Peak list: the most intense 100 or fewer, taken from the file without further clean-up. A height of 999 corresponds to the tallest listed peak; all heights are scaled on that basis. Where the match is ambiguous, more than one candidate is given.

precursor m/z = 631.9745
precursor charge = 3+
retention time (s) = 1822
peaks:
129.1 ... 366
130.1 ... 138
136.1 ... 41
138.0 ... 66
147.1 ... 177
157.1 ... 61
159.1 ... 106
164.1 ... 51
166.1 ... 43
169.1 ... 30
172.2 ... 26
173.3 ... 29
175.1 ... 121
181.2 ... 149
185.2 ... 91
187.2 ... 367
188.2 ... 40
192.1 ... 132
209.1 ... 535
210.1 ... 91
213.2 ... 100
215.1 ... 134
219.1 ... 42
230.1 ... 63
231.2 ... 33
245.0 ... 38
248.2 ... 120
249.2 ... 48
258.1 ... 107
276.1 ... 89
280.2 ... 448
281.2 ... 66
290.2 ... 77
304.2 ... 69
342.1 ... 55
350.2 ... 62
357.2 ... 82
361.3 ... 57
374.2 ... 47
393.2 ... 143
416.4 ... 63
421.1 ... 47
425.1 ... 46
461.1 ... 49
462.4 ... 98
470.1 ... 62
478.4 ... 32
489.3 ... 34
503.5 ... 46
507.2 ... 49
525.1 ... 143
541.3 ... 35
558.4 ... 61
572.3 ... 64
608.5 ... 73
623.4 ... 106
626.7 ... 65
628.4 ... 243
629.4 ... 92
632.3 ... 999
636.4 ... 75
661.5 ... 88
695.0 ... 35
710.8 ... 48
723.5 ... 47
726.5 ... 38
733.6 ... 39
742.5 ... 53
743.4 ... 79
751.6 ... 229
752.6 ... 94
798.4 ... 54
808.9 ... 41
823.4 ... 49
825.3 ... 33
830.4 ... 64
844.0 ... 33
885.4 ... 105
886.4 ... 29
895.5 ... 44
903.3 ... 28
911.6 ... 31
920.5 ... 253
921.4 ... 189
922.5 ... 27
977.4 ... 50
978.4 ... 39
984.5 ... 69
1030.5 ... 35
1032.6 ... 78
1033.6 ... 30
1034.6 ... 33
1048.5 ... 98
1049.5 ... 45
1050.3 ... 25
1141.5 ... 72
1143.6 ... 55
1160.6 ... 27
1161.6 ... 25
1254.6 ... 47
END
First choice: AHALPDEQFSHDGQITK [99%]
Modifications: none; Formula: C82H124N24O28; Calculated monoisotopic mass: 1892.9017 Da; Mass error: -0.0 ppm; Matched intensity: 29%; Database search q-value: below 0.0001; Stretches of unproven order: A1-H2, P5-E7, D12-G13
Ions assigned: 129.1 (y(1)-H2O) | 147.1 (y(1)) | 181.2 (y(3)++ or a(2)) | 209.1 (b(2)) | 230.1 (y(2)-H2O) | 248.2 (y(2)) | 280.2 (b(3)) | 361.3 (y(3)) | 393.2 (b(4)) | 489.3 (y(4)) | 661.5 (y(6)) | 751.6 (y(13)++) | 798.4 (y(7)) | 885.4 (y(8)) | 886.4 (y(8) 13C) | 1032.6 (y(9)) | 1033.6 (y(9) 13C) | 1143.6 (y(10)-NH3) | 1160.6 (y(10))

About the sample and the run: Species sampled: Mycolicibacterium smegmatis. Experimental condition: material: whole cells; medium: Middlebrook 7H9; time: mid-exponential phase (OD600 0.8); genotype: wild type. The digesting enzyme was trypsin. MS instrument: Orbitrap Fusion. Fragment m/z values are accurate only to about 0.5.